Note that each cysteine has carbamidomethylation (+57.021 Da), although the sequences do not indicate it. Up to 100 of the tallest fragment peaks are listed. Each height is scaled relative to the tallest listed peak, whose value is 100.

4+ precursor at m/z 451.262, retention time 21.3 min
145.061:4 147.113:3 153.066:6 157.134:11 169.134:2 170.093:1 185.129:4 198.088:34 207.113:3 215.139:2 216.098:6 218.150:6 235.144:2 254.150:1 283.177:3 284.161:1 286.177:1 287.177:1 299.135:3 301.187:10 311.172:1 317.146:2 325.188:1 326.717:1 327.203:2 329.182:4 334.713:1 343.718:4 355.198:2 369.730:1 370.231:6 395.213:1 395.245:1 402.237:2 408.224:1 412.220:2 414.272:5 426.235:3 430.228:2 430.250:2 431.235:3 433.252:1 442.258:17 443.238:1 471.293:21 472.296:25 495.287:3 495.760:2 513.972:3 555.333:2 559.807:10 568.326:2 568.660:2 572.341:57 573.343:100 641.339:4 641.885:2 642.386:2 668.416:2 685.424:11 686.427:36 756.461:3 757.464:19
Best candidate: VYGTVLSRHHHLVRK
Reliability: probable, 90%
Lower-ranked matches: none in contention
Mods: none | Explained intensity: 5% | Backbone bonds with an ion: 6 of 14 | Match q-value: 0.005
Ion assignments:
m/z 147.11: y1
m/z 326.72: y5²⁺
m/z 218.15: y5³⁺
m/z 395.25: y6²⁺
m/z 641.89: y10²⁺
m/z 513.97: y13³⁺
m/z 568.33: y14³⁺
m/z 235.14: a2
m/z 568.66: y14³⁺ iso1
m/z 642.39: y10²⁺ iso1
Likely also present: GSAITGPVAK [z=2] - b2 145.06, b3 216.10, b4 329.18, y4 414.27, b5 430.23, y5 471.29, y6 572.34, y7 685.42, y8 756.46

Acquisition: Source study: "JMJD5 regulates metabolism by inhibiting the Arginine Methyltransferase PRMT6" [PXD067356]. Organisms in this study: Homo sapiens and Mus musculus. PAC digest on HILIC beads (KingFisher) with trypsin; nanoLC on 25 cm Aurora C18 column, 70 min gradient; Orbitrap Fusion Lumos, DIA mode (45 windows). Recorded for this sample: genotype: JMJD5 catalytically dead mutant. The enzyme used for digestion was trypsin. Spectra from Orbitrap Fusion Lumos, fragmentation method HCD.